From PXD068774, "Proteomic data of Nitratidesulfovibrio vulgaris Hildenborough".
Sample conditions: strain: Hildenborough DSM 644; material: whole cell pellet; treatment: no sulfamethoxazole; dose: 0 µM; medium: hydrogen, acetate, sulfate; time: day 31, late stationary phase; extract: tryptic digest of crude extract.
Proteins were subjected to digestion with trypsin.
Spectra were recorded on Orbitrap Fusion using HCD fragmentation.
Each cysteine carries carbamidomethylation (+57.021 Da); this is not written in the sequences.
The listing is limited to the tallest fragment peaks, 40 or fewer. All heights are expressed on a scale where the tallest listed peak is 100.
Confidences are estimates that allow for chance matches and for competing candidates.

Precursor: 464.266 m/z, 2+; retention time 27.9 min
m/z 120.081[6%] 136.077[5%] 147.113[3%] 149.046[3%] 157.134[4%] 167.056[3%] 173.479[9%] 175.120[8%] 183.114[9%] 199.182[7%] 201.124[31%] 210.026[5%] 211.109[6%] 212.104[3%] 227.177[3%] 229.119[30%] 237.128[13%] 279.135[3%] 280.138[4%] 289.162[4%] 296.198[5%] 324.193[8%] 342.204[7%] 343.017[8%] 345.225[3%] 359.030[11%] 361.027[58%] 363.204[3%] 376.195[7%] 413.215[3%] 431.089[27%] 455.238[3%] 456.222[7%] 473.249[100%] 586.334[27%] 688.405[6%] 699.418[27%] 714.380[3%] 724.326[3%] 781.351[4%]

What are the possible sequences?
{"EVILPSGGR": "firm, 99%"}

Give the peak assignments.
y5+ (473.249), a2+ (201.124), b2+ (229.119), y7+ (699.418), y6+ (586.334), y5++ (237.128), y1+ (175.120), b3-H2O+ (324.193), b3+ (342.204), y4+ (376.195), internal-IL-CO (199.182), y5-NH3+ (456.222), b2-H2O+ (211.109), y3+ (289.162), internal-IL (227.177), y5-H2O+ (455.238)

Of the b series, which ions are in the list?
b2 and b3.

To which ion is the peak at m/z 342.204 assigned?
The peak at m/z 342.204 is assigned to b3+, which represents the first 3 residues (EVI), charge 1+.

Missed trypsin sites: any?
Zero.